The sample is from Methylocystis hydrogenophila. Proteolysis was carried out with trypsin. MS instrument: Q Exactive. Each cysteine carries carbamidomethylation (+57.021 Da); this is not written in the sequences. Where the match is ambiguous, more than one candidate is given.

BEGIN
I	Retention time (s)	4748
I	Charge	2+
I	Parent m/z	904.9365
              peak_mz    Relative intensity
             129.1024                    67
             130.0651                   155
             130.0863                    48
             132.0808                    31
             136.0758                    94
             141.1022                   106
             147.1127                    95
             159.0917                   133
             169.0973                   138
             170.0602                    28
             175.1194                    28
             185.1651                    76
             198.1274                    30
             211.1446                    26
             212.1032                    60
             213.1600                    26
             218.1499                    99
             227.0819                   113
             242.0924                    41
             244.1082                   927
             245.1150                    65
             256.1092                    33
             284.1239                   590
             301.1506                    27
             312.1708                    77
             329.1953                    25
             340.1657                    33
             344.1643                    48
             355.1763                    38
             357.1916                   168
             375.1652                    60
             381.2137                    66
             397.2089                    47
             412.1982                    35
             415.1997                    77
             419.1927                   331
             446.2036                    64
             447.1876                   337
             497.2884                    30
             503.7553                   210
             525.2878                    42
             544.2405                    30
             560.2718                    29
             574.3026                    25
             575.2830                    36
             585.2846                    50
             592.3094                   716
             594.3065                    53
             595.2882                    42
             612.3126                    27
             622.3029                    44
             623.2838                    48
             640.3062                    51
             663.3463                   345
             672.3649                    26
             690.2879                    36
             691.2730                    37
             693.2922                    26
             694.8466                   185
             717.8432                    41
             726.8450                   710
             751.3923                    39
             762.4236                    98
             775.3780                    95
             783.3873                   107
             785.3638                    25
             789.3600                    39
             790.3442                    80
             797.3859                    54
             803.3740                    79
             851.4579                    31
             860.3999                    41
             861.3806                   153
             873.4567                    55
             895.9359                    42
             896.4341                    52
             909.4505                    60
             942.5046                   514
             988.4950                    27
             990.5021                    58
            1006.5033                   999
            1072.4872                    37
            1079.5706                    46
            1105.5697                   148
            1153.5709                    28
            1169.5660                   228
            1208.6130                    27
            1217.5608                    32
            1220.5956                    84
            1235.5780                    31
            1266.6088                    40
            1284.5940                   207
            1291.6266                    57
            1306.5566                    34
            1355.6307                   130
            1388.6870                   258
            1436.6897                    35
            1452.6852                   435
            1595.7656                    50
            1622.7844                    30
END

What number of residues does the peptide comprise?
Residue count: 16.

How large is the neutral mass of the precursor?
The neutral mass is 1807.858 Da, from (m/z − 1.00728) × 2.

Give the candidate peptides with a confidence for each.
WGLPADYPM(ox)VAPNYAK [99%]

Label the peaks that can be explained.
y1-H2O 129.1024; y1-NH3 130.0863; imm. Y 136.0758; int PA-CO 141.1022; y1 147.1127; imm. W 159.0917; int PA 169.0973; int LP 211.1446; int PN 212.1032; y2 218.1499; b2 244.1082; int PAD 284.1239; a3 329.1953; int PM(ox)V 344.1643; b3 357.1916; int PNY 375.1652; y3 381.2137; int LPAD 397.2089; int PM(ox)VA 415.1997; int APNY 446.2036; int PADY 447.1876; a5 497.2884; y9 2+ 503.7553; b5 525.2878; int PADYP 544.2405; y5-NH3 575.2830; y10 2+ 585.2846; y5 592.3094; a6 612.3126; b6-H2O 622.3029; b6 640.3062; y6 663.3463; int PADYPM(ox) 691.2730; y13-CH4SO 2+ 694.8466; y13-H2O 2+ 717.8432; y13 2+ 726.8450; y14-CH4SO 2+ 751.3923; a7 775.3780; y14 2+ 783.3873; b7-H2O 785.3638; b7 803.3740; p-H2O 2+ 895.9359; p-H2O 2+ isotope 896.4341; y8 909.4505; y9-CH4SO 942.5046; y9 1006.5033; y10-CH4SO 1105.5697; b11-CH4SO 1153.5709; y10 1169.5660; b11 1217.5608; y11-CH4SO 1220.5956; y11 1284.5940; y12-CH4SO 1291.6266; y12 1355.6307; y13-CH4SO 1388.6870; y13 1452.6852; y15 1622.7844

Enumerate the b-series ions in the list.
b2, b3, b5, b6, b7 and b11.

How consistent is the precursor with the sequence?
Error in ppm: -1.0 (calculated m/z 904.9374).

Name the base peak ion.
Assignment for m/z 1006.5033: y9, i.e. the last 9 residues (PMVAPNYAK), charge 1+.

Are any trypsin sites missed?
Missed sites: 0.